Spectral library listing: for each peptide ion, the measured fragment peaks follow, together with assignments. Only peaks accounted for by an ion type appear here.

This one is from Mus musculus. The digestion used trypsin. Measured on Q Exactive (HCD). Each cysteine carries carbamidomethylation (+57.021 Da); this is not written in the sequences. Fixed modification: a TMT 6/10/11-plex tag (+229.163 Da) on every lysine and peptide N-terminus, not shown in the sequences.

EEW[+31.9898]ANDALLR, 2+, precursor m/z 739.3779
112.087 [7.3] Imm-R-NH3
157.109 [4.4] y1-H2O
157.133 [4.1] AL-CO internal
158.093 [19.3] y1-NH3
175.119 [85.4] y1
185.129 [6.0] AL internal
230.077 [4.9] ND internal
230.170 [100.0] cleaved tag
271.176 [22.1] y2-NH3
288.203 [7.9] y2
301.115 [4.2] AND internal
331.218 [17.8] a1
359.213 [26.5] b1
460.261 [9.1] a2
472.325 [83.1] y4
488.256 [14.5] b2
678.330 [5.2] a3
706.325 [19.5] b3
749.366 [5.6] a4
772.432 [4.6] y7
777.362 [7.5] b4
891.406 [7.8] b5
973.474 [17.5] y8-NH3
1006.432 [43.4] b6
1077.469 [17.9] b7
1119.537 [5.2] y9
1190.556 [7.6] b8
Estimated confidence: highly likely, 90%